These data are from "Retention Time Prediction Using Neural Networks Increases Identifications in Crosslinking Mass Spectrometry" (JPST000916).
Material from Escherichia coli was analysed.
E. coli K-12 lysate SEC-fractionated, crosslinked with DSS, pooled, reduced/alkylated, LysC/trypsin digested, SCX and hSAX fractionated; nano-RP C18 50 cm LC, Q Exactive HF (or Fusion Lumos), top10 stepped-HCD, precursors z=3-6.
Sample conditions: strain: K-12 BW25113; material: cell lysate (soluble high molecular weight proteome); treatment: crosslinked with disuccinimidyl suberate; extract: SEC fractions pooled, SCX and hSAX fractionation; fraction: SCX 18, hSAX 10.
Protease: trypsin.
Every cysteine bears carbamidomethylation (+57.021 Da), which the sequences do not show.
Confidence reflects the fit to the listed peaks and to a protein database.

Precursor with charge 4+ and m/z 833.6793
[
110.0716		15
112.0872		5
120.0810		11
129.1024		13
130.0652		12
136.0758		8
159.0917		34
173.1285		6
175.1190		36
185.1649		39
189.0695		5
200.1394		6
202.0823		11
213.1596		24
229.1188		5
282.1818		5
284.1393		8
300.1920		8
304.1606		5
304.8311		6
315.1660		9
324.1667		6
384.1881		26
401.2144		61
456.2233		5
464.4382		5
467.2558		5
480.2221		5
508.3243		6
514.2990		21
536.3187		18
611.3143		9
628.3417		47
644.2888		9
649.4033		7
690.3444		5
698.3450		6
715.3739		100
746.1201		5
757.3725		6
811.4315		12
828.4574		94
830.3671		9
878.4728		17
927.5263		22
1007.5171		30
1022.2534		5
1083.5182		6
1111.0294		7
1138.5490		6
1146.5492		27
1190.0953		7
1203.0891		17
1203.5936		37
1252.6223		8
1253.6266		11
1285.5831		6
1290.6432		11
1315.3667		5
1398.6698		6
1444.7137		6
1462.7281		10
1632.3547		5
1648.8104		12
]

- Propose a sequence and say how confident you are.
  LVSVHINDEPWTAWKEEEGALVISNLPER
Conf.: high
Also possible: none close

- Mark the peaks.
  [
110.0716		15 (Imm-H)
112.0872		5 (Imm-R-NH3)
120.0810		11 (n/a)
129.1024		13 (n/a)
130.0652		12 (n/a)
136.0758		8 (n/a)
159.0917		34 (Imm-W)
173.1285		6 (n/a)
175.1190		36 (y1)
185.1649		39 (a2)
189.0695		5 (n/a)
200.1394		6 (n/a)
202.0823		11 (internal-SN)
213.1596		24 (b2)
229.1188		5 (n/a)
282.1818		5 (b3-H2O)
284.1393		8 (internal-PW)
300.1920		8 (b3)
304.1606		5 (y2)
304.8311		6 (n/a)
315.1660		9 (internal-ISN)
324.1667		6 (internal-SVH)
384.1881		26 (y3-NH3)
401.2144		61 (y3)
456.2233		5 (internal-PWTA)
464.4382		5 (n/a)
467.2558		5 (n/a)
480.2221		5 (internal-HIND)
508.3243		6 (a5)
514.2990		21 (y4)
536.3187		18 (b5)
611.3143		9 (y5-NH3)
628.3417		47 (y5)
644.2888		9 (n/a)
649.4033		7 (b6)
690.3444		5 (n/a)
698.3450		6 (y6-NH3)
715.3739		100 (y6)
746.1201		5 (n/a)
757.3725		6 (n/a)
811.4315		12 (y7-NH3)
828.4574		94 (y7)
830.3671		9 (n/a)
878.4728		17 (b8)
927.5263		22 (y8)
1007.5171		30 (b9)
1022.2534		5 (n/a)
1083.5182		6 (n/a)
1111.0294		7 (b19++)
1138.5490		6 (n/a)
1146.5492		27 (b20++)
1190.0953		7 (n/a)
1203.0891		17 (b21++)
1203.5936		37 (b21++ isotope)
1252.6223		8 (b22++)
1253.6266		11 (n/a)
1285.5831		6 (n/a)
1290.6432		11 (b11)
1315.3667		5 (n/a)
1398.6698		6 (n/a)
1444.7137		6 (b13-H2O)
1462.7281		10 (b13)
1632.3547		5 (n/a)
1648.8104		12 (b14)
]

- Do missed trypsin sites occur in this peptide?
  Yes: after K15 (1 in all).

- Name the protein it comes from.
  Aminopeptidase N (pepN, P04825), residues 61 to 89.

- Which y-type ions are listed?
  y1, y2, y3, y4, y5, y6, y7 and y8.